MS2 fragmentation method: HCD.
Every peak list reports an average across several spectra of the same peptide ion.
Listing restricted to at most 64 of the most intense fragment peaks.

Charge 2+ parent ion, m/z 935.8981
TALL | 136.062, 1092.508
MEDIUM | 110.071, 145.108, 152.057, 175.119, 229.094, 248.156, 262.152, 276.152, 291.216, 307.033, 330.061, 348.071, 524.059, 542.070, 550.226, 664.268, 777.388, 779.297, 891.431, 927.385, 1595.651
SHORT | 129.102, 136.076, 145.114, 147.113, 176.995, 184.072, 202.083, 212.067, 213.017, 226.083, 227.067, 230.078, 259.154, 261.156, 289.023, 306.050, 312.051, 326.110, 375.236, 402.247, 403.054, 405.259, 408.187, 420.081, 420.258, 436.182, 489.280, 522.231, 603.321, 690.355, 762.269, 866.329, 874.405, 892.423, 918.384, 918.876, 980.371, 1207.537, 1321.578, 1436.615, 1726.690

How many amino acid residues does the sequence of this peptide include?
15 residues long.

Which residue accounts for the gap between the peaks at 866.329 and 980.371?
The peaks are 114.042 apart, matching asparagine (N) with residue mass 114.043.

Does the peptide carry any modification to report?
Yes, namely an iTRAQ 4-plex tag on the N-terminus and carbamidomethylation on C2.

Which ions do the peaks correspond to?
145.108 cleaved tag; 175.119 y1; 184.072 SN-H2O internal; 202.083 SN internal; 229.094 NN internal; 230.078 ND internal; 248.156 a1; 262.152 y2; 276.152 b1; 375.236 y3; 408.187 a2; 436.182 b2; 489.280 y4; 522.231 a3; 550.226 b3; 603.321 y5; 664.268 b4; 690.355 y6; 762.269 b5-NH3; 777.388 y7; 779.297 b5; 866.329 b6; 874.405 y8-NH3; 891.431 y8; 892.423 y8 isotope; 927.385 precursor-NH3 2+; 980.371 b7; 1092.508 y10; 1207.537 y11; 1321.578 y12; 1595.651 y14

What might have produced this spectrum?
  [iTRAQ4plex]-MC[Carbamidomethyl]NNDSNNSSNNISR	99%

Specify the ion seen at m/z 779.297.
m/z 779.297 represents b5, namely the first 5 residues (MCNND), charge 1+.

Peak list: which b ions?
b1, b2, b3, b4, b5, b6 and b7.